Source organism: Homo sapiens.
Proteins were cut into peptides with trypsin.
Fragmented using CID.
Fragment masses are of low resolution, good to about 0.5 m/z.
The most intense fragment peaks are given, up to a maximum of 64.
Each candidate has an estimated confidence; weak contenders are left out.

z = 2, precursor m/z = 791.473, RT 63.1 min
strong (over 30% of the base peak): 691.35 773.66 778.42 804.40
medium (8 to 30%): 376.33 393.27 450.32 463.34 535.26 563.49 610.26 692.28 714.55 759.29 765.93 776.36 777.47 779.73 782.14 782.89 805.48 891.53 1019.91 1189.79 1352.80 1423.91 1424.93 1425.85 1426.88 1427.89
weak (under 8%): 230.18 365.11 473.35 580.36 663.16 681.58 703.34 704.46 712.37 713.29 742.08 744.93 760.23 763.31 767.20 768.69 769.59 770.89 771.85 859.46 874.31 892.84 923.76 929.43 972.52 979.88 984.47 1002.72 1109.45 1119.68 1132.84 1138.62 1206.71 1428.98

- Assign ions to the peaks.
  [(778.42, "y5"), (691.35, "b4"), (804.40, "b5"), (563.49, "b3"), (891.53, "y6"), (1019.91, "y7"), (1189.79, "y9"), (450.32, "b2"), (692.28, "b4 isotope"), (610.26, "y3"), (805.48, "b5 isotope"), (393.27, "b1"), (463.34, "y2"), (376.33, "y1"), (535.26, "a3"), (1119.68, "b8"), (1002.72, "y7-NH3"), (681.58, "y4"), (972.52, "b7"), (1132.84, "y8"), (1206.71, "b9")]

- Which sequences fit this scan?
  {"(tmt)-YGLQLPAFSK(tmt)": "confident"}

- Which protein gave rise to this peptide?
  Ras GTPase-activating-like protein IQGAP3 (IQGAP3, Q86VI3), residues 182 to 191.

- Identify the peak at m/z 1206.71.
  You are looking at b9 at m/z 1206.71, which corresponds to the first 9 residues (YGLQLPAFS), charge 1+.

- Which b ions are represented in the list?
  b1, b2, b3, b4, b5, b7, b8 and b9.

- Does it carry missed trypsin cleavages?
  None present.